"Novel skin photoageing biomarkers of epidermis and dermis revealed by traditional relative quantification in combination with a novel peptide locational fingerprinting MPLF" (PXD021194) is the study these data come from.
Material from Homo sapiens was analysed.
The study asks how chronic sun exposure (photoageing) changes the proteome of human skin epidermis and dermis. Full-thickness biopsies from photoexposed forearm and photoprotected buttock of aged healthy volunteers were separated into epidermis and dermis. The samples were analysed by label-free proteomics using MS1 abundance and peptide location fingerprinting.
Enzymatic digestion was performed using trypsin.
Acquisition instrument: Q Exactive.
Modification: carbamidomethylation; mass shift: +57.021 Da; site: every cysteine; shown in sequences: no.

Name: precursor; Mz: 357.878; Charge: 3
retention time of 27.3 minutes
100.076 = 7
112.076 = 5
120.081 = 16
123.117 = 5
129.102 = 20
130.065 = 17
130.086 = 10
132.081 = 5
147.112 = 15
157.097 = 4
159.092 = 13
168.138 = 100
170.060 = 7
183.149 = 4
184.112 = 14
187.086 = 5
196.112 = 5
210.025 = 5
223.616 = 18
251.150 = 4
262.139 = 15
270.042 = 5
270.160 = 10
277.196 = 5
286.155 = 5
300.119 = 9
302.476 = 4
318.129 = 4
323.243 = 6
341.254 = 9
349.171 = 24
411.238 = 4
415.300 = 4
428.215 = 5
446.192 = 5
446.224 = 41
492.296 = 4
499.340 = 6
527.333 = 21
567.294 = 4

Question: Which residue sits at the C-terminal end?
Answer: K, that is, lysine.

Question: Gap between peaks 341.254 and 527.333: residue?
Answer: Gap: 186.079 | Match: tryptophan (W) | Residue mass: 186.079

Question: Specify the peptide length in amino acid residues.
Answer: It contains 9 residues.

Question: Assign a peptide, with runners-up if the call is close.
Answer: {"KLVWVPSDK": 0.99}

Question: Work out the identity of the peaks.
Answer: {"129.102": "y1-H2O", "130.086": "y1-NH3", "147.112": "y1", "159.092": "imm. W", "223.616": "y4^2+", "262.139": "y2", "300.119": "internal PSD", "323.243": "b3-H2O", "341.254": "b3", "349.171": "y3", "428.215": "y4-H2O", "446.224": "y4", "499.340": "a4", "527.333": "b4"}